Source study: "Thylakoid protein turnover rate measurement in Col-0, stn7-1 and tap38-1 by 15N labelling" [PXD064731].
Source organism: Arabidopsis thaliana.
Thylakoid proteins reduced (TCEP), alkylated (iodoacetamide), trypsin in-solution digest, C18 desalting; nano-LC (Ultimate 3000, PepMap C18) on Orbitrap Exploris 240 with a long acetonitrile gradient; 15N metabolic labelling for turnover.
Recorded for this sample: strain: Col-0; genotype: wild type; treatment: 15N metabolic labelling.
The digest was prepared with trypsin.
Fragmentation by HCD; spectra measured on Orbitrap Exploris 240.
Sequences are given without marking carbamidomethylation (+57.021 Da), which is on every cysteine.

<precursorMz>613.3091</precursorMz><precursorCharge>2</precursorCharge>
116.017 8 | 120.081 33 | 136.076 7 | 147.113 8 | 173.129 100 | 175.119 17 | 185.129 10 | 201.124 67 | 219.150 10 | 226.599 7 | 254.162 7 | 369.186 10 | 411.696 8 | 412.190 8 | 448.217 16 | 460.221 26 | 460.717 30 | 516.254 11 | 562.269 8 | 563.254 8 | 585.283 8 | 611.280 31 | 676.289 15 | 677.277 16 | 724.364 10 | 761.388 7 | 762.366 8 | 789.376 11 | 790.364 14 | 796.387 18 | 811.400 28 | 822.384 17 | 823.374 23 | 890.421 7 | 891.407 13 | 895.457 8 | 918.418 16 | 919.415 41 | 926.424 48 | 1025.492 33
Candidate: SLVDSLYGTDR
Confidence: 0.99
Calculated mass: 1224.5986 Da; Precursor mass error: +4.1 ppm; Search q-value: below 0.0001; Residues whose order the peaks leave open: S1-L2, G8-D10
Interpreted peaks:
116.017 8 = unassigned | 120.081 33 = unassigned | 136.076 7 = imm Y | 147.113 8 = unassigned | 173.129 100 = a2+ | 175.119 17 = y1+ | 185.129 10 = unassigned | 201.124 67 = b2+ | 219.150 10 = unassigned | 226.599 7 = unassigned | 254.162 7 = unassigned | 369.186 10 = unassigned | 411.696 8 = unassigned | 412.190 8 = unassigned | 448.217 16 = y4+ | 460.221 26 = unassigned | 460.717 30 = unassigned | 516.254 11 = unassigned | 562.269 8 = unassigned | 563.254 8 = unassigned | 585.283 8 = unassigned | 611.280 31 = y5+ | 676.289 15 = unassigned | 677.277 16 = unassigned | 724.364 10 = y6+ | 761.388 7 = unassigned | 762.366 8 = unassigned | 789.376 11 = unassigned | 790.364 14 = unassigned | 796.387 18 = unassigned | 811.400 28 = y7+ | 822.384 17 = unassigned | 823.374 23 = unassigned | 890.421 7 = unassigned | 891.407 13 = unassigned | 895.457 8 = unassigned | 918.418 16 = unassigned | 919.415 41 = unassigned | 926.424 48 = y8+ | 1025.492 33 = y9+